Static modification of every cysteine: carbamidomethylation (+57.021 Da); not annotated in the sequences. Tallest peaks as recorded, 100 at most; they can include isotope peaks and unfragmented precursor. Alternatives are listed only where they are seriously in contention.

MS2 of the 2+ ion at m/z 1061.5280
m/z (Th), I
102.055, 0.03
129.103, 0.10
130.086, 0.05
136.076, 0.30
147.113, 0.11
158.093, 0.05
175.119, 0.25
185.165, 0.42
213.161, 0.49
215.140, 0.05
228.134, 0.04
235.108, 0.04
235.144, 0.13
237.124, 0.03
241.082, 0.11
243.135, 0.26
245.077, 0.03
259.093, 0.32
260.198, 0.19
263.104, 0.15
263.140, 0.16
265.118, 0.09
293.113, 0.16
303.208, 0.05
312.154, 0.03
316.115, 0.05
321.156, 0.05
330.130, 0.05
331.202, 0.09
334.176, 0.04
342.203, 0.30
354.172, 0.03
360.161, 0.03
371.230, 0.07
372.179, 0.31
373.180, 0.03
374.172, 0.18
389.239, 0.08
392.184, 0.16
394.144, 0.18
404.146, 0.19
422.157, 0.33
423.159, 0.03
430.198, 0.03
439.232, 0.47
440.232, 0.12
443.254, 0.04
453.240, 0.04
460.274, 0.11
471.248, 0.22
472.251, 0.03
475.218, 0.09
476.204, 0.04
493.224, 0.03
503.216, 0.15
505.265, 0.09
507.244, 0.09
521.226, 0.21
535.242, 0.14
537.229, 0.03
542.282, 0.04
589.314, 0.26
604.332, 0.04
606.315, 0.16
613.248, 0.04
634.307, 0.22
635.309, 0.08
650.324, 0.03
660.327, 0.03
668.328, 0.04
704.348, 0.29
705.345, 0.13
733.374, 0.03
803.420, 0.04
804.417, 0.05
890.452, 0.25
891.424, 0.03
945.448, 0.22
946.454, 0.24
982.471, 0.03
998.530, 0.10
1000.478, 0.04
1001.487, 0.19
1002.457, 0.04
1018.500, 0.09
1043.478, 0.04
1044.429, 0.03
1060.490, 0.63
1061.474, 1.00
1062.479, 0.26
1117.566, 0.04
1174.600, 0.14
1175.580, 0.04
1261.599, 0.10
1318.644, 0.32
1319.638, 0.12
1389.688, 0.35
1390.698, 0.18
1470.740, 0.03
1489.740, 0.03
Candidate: VLEEYVAGSGVQSVDEAELK (prob. 0.99)
Modified residues: none
Elemental formula: C92H148N22O35
Calculated mass: 2121.0477 Da
Precursor mass error: -3.0 ppm
Matched intensity: 64%
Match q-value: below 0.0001
Species: Neurospora crassa
Neutral mass: 2121.041 Da
Order taken from the database: V1-L2, G8-S9
Identified fragments:
y1 +K: 147.113
y2 +L: 260.198
y3 +E: 389.239
y4 +A: 460.274
y5 +E: 589.314
y6 +D: 704.348
y7 +V: 803.420
y8 +S: 890.452
y9 +Q: 1018.500
y10 +V: 1117.566
y11 +G: 1174.600
y13 +GS: 1318.644
y14 +A: 1389.688
b2 +VL: 213.161
b3 +E: 342.203
b4 +E: 471.248
b5 +Y: 634.307
b6 +V: 733.374
b7 +A: 804.417
y1-H2O: 129.103
y1-NH3: 130.086
y3-H2O: 371.230
y4-NH3: 443.254
y9-H2O: 1000.478
y9-NH3: 1001.487
y15-H2O: 1470.740
y18-H2O(2+): 946.454
b4-H2O: 453.240
a2: 185.165
a5: 606.315
int(LE-CO): 215.140
int(VQ): 228.134
int(YV-CO): 235.144
int(EE-H2O): 241.082
int(LE): 243.135
int(DE): 245.077
int(EE): 259.093
int(YV): 263.140
int(EY-CO): 265.118
int(EY): 293.113
int(DEA): 316.115
int(EAE): 330.130
int(YVA): 334.176
int(LEE): 372.179
int(EYV-H2O): 374.172
int(EYV): 392.184
int(EEY-H2O): 404.146
int(EEY): 422.157
int(EEYV): 521.226
int(LEEY): 535.242
immonium E: 102.055
immonium Y: 136.076
int(LEE) iso1: 373.180
int(EEY) iso1: 423.159
b4 iso1: 472.251
b5 iso1: 635.309
y6 iso1: 705.345
y13 iso1: 1319.638
y14 iso1: 1390.698

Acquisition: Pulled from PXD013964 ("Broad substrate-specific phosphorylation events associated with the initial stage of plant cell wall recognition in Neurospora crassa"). organism=Neurospora crassa. Experimental condition: strain: FGSC 2489; genotype: wild type; medium: Vogel's salts, pre-grown on 2% sucrose; treatment: D-xylose; dose: 2 mM; time: 2 minute. For digestion, trypsin was used. Data were collected on Q Exactive.